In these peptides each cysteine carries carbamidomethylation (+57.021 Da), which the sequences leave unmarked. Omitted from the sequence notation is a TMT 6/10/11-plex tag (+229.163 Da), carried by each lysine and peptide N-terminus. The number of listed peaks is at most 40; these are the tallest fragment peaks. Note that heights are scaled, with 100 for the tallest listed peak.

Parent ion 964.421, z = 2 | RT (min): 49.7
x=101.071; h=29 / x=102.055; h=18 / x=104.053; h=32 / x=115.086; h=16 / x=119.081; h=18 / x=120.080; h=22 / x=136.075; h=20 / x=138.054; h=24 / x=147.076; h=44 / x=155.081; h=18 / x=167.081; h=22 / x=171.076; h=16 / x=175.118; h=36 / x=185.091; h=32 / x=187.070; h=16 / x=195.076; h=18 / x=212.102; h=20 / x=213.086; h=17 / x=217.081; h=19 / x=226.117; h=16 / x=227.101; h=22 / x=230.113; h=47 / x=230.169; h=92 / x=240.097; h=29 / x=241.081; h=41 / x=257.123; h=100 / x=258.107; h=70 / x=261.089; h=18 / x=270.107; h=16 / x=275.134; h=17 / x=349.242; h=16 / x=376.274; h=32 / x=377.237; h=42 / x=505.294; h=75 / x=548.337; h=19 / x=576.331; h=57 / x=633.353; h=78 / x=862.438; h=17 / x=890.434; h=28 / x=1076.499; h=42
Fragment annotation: {"147.08": "y1", "275.13": "y2", "377.24": "b1", "505.29": "b2", "576.33": "b3", "633.35": "b4", "890.43": "b6", "1076.50": "b8", "257.12": "y2-H2O", "258.11": "y2-NH3", "349.24": "a1", "548.34": "a3", "862.44": "a6", "155.08": "int. GP", "187.07": "int. GE", "212.10": "int. TQ-H2O", "217.08": "int. DT", "226.12": "int. AGP", "230.11": "int. TQ", "261.09": "int. EM", "101.07": "immonium Q", "102.06": "immonium E", "104.05": "immonium M", "120.08": "immonium F", "230.17": "whole tag"}
Likeliest peptide: FQAGPCGEMEDTTQQ
How sure: high, 99%
Calculated mass: 1926.8291 Da
Backbone bonds with an ion: 8 of 14
From protein: MAM domain-containing protein 2 (MAMDC2, Q7Z304)
Location: 659-673
Species: Homo sapiens
Precursor neutral mass: 1926.827 Da
Specificity: one end was not made by the enzyme
Residues whose order the peaks leave open: P5-C6, G7-E8, M9-T13

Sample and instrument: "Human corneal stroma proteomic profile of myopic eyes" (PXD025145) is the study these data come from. The sample was obtained from Homo sapiens. Recorded for this sample: run type: fraction series; material: corneal stroma tissue (surgical lenticule); clinical group: myopia; tmt channels: low myopia (3 pools) and high myopia (3 pools); fraction: fraction 2. Enzymatic digestion was performed using trypsin. Instrument: Q Exactive (fragmentation by HCD).